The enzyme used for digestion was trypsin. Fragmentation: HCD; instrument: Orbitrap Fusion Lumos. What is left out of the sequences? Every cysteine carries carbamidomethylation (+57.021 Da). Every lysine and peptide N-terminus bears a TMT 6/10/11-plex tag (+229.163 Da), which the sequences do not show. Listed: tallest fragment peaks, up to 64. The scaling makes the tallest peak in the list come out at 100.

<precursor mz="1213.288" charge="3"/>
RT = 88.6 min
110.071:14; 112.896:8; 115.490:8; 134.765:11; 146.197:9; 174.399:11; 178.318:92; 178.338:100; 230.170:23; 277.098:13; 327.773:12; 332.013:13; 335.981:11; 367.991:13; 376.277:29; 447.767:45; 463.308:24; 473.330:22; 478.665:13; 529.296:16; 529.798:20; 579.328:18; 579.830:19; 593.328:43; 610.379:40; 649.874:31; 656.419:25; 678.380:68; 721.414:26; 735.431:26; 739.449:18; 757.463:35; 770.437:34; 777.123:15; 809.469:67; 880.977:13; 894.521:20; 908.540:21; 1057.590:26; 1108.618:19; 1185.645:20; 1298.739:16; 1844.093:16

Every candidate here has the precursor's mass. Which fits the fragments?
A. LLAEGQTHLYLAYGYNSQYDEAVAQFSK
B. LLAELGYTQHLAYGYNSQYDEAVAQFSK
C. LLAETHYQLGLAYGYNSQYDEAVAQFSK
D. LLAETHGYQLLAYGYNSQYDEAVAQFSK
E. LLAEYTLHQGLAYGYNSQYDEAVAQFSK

Answer C: LLAETHYQLGLAYGYNSQYDEAVAQFSK.

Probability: 0.99
Ion assignments: y1+ at 376.28, y2+ at 463.31, y3+ at 610.38, y5+ at 809.47, y6+ at 908.54, y8+ at 1108.62, b4+ at 656.42, b5+ at 757.46, b6+ at 894.52, b6++ at 447.77, b7+ at 1057.59, b7++ at 529.30, b8+ at 1185.65, b8++ at 593.33, b9+ at 1298.74, b9++ at 649.87, b10++ at 678.38, b12++ at 770.44, y4-NH3+ at 721.41, b5-H2O+ at 739.45, Imm-H at 110.07, intact tag at 230.17, b7++ isotope at 529.80